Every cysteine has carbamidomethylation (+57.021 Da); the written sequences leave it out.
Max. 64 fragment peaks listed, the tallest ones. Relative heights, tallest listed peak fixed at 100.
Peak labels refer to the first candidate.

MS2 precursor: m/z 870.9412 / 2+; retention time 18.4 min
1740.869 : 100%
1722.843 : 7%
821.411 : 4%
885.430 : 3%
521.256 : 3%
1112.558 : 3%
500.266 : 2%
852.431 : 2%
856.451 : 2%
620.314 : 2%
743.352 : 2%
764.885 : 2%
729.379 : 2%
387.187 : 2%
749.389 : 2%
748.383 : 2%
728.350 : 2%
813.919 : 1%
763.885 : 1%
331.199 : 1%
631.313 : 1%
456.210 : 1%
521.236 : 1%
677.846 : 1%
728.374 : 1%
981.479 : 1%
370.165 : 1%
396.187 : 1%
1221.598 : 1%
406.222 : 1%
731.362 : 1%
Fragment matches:
406.22  y4+
521.26  y5+
620.31  y6+
748.38  y7+
885.43  y8+
1112.56  y10+
677.85  y12++
728.37  y13++
763.89  y14++
821.41  y15++
387.19  b4+
500.27  b5+
743.35  b7+
856.45  b8+
731.36  y7-NH3+
981.48  y9-NH3+
1740.87  precursor+
Leading candidate: VDATLENLHQVDTTGK [99%]
Mods: none | Calculated mass: 1739.8690 Da | Backbone bonds with an ion: 12 of 15 | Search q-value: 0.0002 | Taxon: Akkermansia muciniphila | Observed mass: 1739.868 Da | Peptide ends: one end was not made by the enzyme | Order taken from the database: T13-K16

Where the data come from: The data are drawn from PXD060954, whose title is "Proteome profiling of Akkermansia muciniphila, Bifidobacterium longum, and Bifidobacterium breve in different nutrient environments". This sample is of Akkermansia muciniphila ATCC BAA-835 origin. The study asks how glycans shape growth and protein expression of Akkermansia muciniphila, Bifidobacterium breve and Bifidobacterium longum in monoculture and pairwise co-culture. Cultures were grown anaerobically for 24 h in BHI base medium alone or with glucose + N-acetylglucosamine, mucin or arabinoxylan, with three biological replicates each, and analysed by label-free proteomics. Experimental condition: strain: ATCC BAA-835; treatment: monoculture; medium: BHI base medium; material: cell pellet; time: 24 h. Digested with trypsin. Instrument: timsTOF Pro.